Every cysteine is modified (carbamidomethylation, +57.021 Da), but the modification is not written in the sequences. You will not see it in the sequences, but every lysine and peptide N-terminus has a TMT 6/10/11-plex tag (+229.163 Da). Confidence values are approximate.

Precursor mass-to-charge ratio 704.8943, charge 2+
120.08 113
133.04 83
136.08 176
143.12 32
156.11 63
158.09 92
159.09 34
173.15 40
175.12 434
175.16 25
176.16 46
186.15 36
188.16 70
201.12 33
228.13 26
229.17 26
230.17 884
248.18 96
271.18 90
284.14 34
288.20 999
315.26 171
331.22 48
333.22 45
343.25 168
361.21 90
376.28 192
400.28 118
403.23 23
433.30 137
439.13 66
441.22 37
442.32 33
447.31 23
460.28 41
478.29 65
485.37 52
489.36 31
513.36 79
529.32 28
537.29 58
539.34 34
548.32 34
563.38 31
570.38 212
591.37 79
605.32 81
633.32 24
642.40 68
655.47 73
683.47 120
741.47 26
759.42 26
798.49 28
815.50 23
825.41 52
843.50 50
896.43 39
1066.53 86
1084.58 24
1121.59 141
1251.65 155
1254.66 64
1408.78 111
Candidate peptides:
#1 IGIGICYDIR (0.99)
Calculated mass: 1407.7747 Da | Share of listed intensity explained: 66% | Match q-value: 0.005 | Precursor neutral mass: 1407.774 Da
Assigned peaks:
immonium C(cam): 133.04
immonium Y: 136.08
y1-NH3: 158.09
y1: 175.12
internal-GIG: 228.13
intact tag: 230.17
y2-NH3: 271.18
y2: 288.20
a1: 315.26
b1: 343.25
b2: 400.28
y3: 403.23
internal-CYD: 439.13
a3: 485.37
b3: 513.36
b4: 570.38
a5: 655.47
b5: 683.47
a6: 815.50
b6: 843.50
y7: 896.43
y9: 1066.53
b8: 1121.59
p: 1408.78

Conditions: Experimental condition: organism: Eulimnogammarus cyaneus; material: whole body; mixed conditions: heat shock (24.6 °C, 24 h), control 6 °C before and after exposition, pooled reference. Peptides were generated by digestion with trypsin. Mass spectrometer: Q Exactive. Charge deconvolution was applied to those fragments whose charge was readable.